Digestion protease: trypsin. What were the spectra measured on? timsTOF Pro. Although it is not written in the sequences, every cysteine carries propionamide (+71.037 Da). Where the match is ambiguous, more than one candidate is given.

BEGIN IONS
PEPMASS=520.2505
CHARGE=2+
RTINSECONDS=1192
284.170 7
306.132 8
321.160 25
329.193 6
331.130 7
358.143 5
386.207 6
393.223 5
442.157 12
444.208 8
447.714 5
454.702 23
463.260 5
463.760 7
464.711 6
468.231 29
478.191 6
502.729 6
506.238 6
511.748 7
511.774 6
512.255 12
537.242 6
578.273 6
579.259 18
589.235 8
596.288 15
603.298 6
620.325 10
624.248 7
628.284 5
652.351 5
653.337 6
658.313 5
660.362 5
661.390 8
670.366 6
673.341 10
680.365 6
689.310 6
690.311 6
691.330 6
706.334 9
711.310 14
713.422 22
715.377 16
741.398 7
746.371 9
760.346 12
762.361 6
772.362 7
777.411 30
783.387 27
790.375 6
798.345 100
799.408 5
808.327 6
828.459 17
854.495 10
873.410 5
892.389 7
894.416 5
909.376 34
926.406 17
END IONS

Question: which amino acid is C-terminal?
K, that is, lysine.

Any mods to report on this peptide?
No, none to report.

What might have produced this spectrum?
LQSDQFCK
Estimated confidence: very high, 99%
Close rivals: none found

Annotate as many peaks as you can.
[(321.160, "y(2)+"), (444.208, "b(4)+"), (454.702, "y(7)-H2O++"), (468.231, "y(3)+"), (478.191, "internal SDQF"), (578.273, "y(4)-H2O+"), (579.259, "y(4)-NH3+"), (596.288, "y(4)+"), (711.310, "y(5)+"), (798.345, "y(6)+"), (909.376, "y(7)-NH3+"), (926.406, "y(7)+")]

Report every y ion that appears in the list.
y2, y3, y4, y5, y6 and y7.

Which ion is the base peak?
The signal at m/z 798.345 is annotated y(6)+: the last 6 residues (SDQFCK), charge 1+.